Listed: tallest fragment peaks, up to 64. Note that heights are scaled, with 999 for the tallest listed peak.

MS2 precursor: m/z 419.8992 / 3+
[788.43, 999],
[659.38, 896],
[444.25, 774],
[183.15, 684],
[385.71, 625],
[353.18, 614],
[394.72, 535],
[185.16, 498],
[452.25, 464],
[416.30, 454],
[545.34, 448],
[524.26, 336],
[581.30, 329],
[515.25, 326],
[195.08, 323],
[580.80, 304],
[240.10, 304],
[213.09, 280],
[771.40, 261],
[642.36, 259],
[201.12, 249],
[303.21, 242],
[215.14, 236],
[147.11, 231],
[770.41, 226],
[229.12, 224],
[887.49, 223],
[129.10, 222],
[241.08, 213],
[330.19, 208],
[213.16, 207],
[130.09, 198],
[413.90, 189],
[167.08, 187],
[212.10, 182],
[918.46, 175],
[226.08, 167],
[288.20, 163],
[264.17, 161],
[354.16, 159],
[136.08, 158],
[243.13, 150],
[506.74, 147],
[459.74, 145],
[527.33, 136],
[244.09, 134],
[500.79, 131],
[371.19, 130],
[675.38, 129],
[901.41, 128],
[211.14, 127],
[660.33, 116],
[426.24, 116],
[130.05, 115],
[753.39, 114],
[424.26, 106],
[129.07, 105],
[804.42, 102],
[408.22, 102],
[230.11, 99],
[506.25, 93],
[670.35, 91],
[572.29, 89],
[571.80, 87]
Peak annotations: y(6) = 788.43, y(5) = 659.38, y(7) 2+ = 444.25, y(6)-H2O 2+ = 385.71, b(3)-H2O = 353.18, y(6) 2+ = 394.72, int. LV-CO = 185.16, b(4)-H2O = 452.25, y(3) = 416.30, y(4) = 545.34, b(5)-H2O = 581.30, b(2)-H2O = 240.10, y(6)-NH3 = 771.40, int. VE-CO = 201.12, y(2) = 303.21, int. EL-CO = 215.14, y(1) = 147.11, y(6)-H2O = 770.41, int. VE = 229.12, y(7) = 887.49, y(1)-H2O = 129.10, b(2)-NH3 = 241.08, y(5) 2+ = 330.19, int. LV = 213.16, y(1)-NH3 = 130.09, p-H2O 3+ = 413.90, int. EN-H2O = 226.08, y(4)-H2O 2+ = 264.17, b(3)-NH3 = 354.16, int. EL = 243.13, y(4)-H2O = 527.33, int. EN = 244.09, y(8) 2+ = 500.79, b(3) = 371.19, a(2) = 230.11
Likeliest peptide: QELVENEIRK
Assignment confidence: near certain
Mods: none | Calculated mass: 1256.6725 Da | Share of listed intensity explained: 68% | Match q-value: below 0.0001 | Organism: Trichoplusia ni | Measured neutral mass: 1256.676 Da | Residues the ladder does not order: Q1-E2

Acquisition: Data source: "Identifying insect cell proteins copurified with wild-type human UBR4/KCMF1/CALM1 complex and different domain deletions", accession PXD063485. Origin (species): Trichoplusia ni. Sample details: strain: High Five cells; material: purified recombinant human UBR4/KCMF1/CALM1 complex with copurified insect proteins; extract: HisTrap affinity and size-exclusion purification. Digestion: trypsin. Spectra were recorded on Orbitrap Exploris 480 using HCD fragmentation.